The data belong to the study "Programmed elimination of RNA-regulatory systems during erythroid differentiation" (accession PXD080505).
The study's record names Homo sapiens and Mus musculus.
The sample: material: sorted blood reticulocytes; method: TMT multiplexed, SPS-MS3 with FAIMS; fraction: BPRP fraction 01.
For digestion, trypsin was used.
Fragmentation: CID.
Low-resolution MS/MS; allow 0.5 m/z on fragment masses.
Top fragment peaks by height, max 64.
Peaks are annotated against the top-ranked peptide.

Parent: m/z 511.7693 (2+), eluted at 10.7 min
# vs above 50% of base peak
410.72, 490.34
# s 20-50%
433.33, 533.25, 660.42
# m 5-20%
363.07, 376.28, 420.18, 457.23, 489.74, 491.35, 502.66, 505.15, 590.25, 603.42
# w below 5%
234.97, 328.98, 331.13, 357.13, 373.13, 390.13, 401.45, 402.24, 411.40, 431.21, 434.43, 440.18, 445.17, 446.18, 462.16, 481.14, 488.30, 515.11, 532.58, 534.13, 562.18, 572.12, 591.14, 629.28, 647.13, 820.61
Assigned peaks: 376.28 [y1 +K[TMT6plex]], 433.33 [y2 +G], 490.34 [y3 +G], 603.42 [y4 +L], 660.42 [y5 +G], 820.61 [y6 +C[Carbamidomethyl]], 410.72 [y6^2+], 446.18 [y7^2+ +A], 363.07 [b3 +MAC[Carbamidomethyl]], 420.18 [b4 +G], 533.25 [b5 +L], 590.25 [b6 +G], 402.24 [b4-H2O], 629.28 [b7-H2O], 505.15 [a5], 502.66 [parent-H2O^2+], 434.43 [y2 M+1], 491.35 [y3 M+1], 534.13 [b5 M+1], 591.14 [b6 M+1]
Candidates: {"MAC[Carbamidomethyl]GLGGK[TMT6plex]": "99%"}
Formula: C39[13C]4H76N11[15N]O12S2
Calculated monoisotopic mass: 1021.5252 Da
Error: -1.1 ppm
Matched intensity: 86%
Backbone bonds with an ion: 7 of 7
Order not shown by the fragments: none